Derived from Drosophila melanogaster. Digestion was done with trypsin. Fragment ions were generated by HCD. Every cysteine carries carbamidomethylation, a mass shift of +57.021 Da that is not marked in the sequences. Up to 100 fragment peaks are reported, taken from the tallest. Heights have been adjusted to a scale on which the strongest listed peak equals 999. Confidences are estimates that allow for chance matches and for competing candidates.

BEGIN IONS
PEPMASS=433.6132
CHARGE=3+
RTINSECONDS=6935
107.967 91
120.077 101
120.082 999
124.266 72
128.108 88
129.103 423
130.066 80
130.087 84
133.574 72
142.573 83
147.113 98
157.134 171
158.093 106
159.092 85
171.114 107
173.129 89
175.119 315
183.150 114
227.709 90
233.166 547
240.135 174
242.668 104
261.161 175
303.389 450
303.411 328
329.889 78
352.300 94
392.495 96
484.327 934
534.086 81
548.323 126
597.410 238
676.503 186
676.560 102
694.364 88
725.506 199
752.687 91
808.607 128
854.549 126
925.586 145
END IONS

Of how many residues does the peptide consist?
The peptide is 11 residues long.

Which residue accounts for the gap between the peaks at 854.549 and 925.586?
The spacing comes out at 71.037. That corresponds to alanine (A), residue mass 71.037.

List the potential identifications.
1) IFLAEKIPVLR: confident

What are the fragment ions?
120.082 imm(F); 484.327 y4; 233.166 a2; 175.119 y1; 597.410 y5; 725.506 y6; 261.161 b2; 925.586 y8; 854.549 y7; 158.093 y1-17; 242.668 y4^2

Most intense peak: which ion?
Ion imm(F) is the peak at m/z 120.082: the immonium ion of phenylalanine.

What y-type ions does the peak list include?
y1, y4, y5, y6, y7 and y8.

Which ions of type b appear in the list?
b2.

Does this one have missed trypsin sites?
missed=1; after K6.